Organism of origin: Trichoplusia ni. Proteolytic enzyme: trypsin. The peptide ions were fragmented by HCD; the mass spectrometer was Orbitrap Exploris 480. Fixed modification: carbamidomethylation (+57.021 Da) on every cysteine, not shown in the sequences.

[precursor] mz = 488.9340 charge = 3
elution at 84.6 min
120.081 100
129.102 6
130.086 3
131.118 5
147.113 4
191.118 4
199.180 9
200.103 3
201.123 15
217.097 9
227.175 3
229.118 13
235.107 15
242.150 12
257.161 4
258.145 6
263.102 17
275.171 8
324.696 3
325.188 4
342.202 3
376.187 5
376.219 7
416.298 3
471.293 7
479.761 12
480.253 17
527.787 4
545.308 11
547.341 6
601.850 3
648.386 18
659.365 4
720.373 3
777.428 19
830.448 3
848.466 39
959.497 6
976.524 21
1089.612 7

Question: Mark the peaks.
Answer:
* 147.113 = y1 +K
* 416.298 = y3 +RL
* 547.341 = y4 +M
* 648.386 = y5 +T
* 324.696 = y5(2+)
* 777.428 = y6 +E
* 848.466 = y7 +A
* 976.524 = y8 +Q
* 1089.612 = y9 +L
* 545.308 = y9(2+)
* 601.850 = y10(2+) +I
* 659.365 = y11(2+) +D
* 263.102 = b2 +FD
* 376.187 = b3 +I
* 129.102 = y1-18
* 130.086 = y1-17
* 830.448 = y7-18
* 959.497 = y8-17
* 479.761 = y8-18(2+)
* 480.253 = y8-17(2+)
* 235.107 = a2
* 199.180 = int IL-28
* 200.103 = int QA
* 201.123 = int DI-28
* 227.175 = int IL
* 229.118 = int DI
* 242.150 = int LQ
* 342.202 = int DIL
* 120.081 = imm(F)

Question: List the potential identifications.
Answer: FDILQAETMRLK (confidence 99%)